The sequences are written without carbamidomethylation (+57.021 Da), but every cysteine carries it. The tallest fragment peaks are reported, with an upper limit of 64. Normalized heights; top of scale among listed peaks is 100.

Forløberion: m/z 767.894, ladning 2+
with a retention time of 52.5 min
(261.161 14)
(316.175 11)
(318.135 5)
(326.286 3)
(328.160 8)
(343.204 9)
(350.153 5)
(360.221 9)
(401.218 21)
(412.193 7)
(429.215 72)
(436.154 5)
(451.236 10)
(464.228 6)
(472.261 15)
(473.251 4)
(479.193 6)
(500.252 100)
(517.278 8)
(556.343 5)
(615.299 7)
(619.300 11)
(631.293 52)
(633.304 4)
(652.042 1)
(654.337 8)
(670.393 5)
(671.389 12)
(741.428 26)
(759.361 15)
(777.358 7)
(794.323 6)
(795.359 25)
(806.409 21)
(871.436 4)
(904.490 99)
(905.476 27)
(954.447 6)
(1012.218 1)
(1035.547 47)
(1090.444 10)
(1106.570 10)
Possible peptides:
#1 [-17.0265]-QGFLAMYANPVVNK - 99%
Theoretical neutral mass: 1533.7650 Da
Explained intensity: 57%
Cleavages seen: 7 of 13
Observed mass: 1533.773 Da
Residues the ladder does not order: Q1-L4, P10-V11, V12-K14
Peak identities: FL internal (261.16), y(3) (360.22), a(4) (401.22), b(4) (429.22), b(5) (500.25), y(5) (556.34), b(6) (631.29), y(6) (670.39), y(7) (741.43), y(8) (904.49), y(10) (1106.57)

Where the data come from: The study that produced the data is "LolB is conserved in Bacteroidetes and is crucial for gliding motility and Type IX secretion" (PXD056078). organism=Flavobacterium johnsoniae. Peptides were produced with trypsin as the protease. Measured on timsTOF Pro.